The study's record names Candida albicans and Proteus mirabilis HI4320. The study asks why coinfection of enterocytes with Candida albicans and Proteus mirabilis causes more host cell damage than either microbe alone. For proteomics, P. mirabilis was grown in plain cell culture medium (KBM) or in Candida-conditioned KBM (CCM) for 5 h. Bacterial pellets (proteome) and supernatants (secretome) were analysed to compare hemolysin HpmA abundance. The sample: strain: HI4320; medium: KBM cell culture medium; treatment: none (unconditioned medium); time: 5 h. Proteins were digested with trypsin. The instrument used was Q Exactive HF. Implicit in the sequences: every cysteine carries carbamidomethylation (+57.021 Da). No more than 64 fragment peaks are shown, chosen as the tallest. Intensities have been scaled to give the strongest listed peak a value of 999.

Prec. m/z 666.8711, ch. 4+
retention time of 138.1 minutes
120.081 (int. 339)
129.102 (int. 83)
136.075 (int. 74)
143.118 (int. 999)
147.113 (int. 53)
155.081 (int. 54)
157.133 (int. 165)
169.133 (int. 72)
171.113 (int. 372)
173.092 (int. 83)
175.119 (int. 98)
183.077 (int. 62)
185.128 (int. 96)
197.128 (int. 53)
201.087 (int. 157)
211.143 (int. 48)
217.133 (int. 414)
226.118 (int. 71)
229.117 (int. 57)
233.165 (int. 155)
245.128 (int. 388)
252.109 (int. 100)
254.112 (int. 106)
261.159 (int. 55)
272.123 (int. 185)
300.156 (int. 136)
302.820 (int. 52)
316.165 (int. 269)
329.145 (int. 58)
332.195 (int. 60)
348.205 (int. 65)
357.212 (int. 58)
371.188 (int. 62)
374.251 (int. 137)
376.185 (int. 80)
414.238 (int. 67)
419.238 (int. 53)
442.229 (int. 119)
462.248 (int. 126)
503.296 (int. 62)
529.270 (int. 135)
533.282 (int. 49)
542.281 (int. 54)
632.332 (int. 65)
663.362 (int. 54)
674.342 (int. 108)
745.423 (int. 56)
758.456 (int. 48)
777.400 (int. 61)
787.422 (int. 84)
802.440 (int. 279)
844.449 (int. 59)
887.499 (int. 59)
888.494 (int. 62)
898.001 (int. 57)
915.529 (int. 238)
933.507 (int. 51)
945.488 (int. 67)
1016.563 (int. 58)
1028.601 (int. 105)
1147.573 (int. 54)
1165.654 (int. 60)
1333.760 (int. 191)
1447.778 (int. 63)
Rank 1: GIEAAIPFAPLHNPAHLIGIEEARK
Match confidence: 99%
Alternatives: -
Formula: C122H194N34O33 | Mass error: +0.2 ppm | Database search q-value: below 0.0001
Annotation:
120.081 (int. 339) immonium F
129.102 (int. 83) y1-H2O+
136.075 (int. 74) ?
143.118 (int. 999) a2+
147.113 (int. 53) y1+
155.081 (int. 54) ?
157.133 (int. 165) int. AI-CO
169.133 (int. 72) ?
171.113 (int. 372) b2+
173.092 (int. 83) int. EA-CO
175.119 (int. 98) ?
183.077 (int. 62) int. EA-H2O
185.128 (int. 96) int. AI
197.128 (int. 53) ?
201.087 (int. 157) int. EA
211.143 (int. 48) int. IP
217.133 (int. 414) int. PF-CO
226.118 (int. 71) ?
229.117 (int. 57) ?
233.165 (int. 155) ?
245.128 (int. 388) int. PF
252.109 (int. 100) int. HN
254.112 (int. 106) int. EAA-H2O
261.159 (int. 55) ?
272.123 (int. 185) int. EAA
300.156 (int. 136) b3+
302.820 (int. 52) ?
316.165 (int. 269) int. PFA
329.145 (int. 58) ?
332.195 (int. 60) ?
348.205 (int. 65) int. PLH
357.212 (int. 58) ?
371.188 (int. 62) b4+
374.251 (int. 137) y3+
376.185 (int. 80) ?
414.238 (int. 67) ?
419.238 (int. 53) int. APLH
442.229 (int. 119) b5+
462.248 (int. 126) int. PLHN
503.296 (int. 62) y4+
529.270 (int. 135) ?
533.282 (int. 49) ?
542.281 (int. 54) ?
632.332 (int. 65) y5+
663.362 (int. 54) int. PFAPLH
674.342 (int. 108) ?
745.423 (int. 56) y6+
758.456 (int. 48) ?
777.400 (int. 61) ?
787.422 (int. 84) ?
802.440 (int. 279) y7+
844.449 (int. 59) ?
887.499 (int. 59) ?
888.494 (int. 62) ?
898.001 (int. 57) y16++
915.529 (int. 238) y8+
933.507 (int. 51) y17++
945.488 (int. 67) ?
1016.563 (int. 58) ?
1028.601 (int. 105) y9+
1147.573 (int. 54) ?
1165.654 (int. 60) y10+
1333.760 (int. 191) y12+
1447.778 (int. 63) y13+